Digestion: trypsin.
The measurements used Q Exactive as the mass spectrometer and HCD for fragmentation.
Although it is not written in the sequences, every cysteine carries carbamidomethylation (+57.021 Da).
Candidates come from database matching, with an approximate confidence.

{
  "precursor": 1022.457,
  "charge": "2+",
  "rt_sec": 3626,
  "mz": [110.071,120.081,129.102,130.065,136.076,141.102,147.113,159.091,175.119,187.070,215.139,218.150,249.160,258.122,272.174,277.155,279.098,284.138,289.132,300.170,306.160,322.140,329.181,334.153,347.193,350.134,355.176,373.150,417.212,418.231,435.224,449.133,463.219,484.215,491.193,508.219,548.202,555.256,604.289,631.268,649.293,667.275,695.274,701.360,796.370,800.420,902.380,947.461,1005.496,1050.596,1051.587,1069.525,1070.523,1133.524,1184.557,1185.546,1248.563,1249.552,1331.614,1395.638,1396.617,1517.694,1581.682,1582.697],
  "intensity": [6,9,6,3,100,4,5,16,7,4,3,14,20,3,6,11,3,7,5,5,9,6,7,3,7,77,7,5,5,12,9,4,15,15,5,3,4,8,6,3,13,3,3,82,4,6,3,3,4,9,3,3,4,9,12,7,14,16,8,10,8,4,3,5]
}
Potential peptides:
* ADYIWFN[Deamidated]GEM[Oxidation]VPWAEAK - 0.99
Mods: deamidation on N7 and oxidation on M10
Elemental formula: C96H130N20O28S
Calculated mass: 2042.9084 Da
Share of listed intensity explained: 81%
Backbone bonds with an ion: 13 of 16
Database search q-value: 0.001
Labelled peaks: 120.081 imm(F), 129.102 y1-18, 136.076 imm(Y), 147.113 y1, 159.091 imm(W), 187.070 b2, 218.150 y2, 249.160 internal-YI-28, 258.122 internal-WA, 272.174 internal-IW-28, 277.155 internal-YI, 279.098 internal-DY, 284.138 internal-PW, 300.170 internal-IW, 306.160 internal-WF-28, 322.140 a3, 329.181 y3-18, 334.153 internal-WF, 347.193 y3, 350.134 b3, 355.176 internal-PWA, 418.231 y4, 435.224 a4, 449.133 internal-N[Deamidated]GEM[Oxidation], 463.219 b4, 484.215 internal-PWAE, 555.256 internal-PWAEA, 649.293 b5, 701.360 y6, 796.370 b6, 800.420 y7, 947.461 y8, 1069.525 y10-64, 1070.523 y10-64 13C, 1133.524 y10, 1184.557 y11-64, 1248.563 y11, 1395.638 y12, 1581.682 y13, 1582.697 y13 13C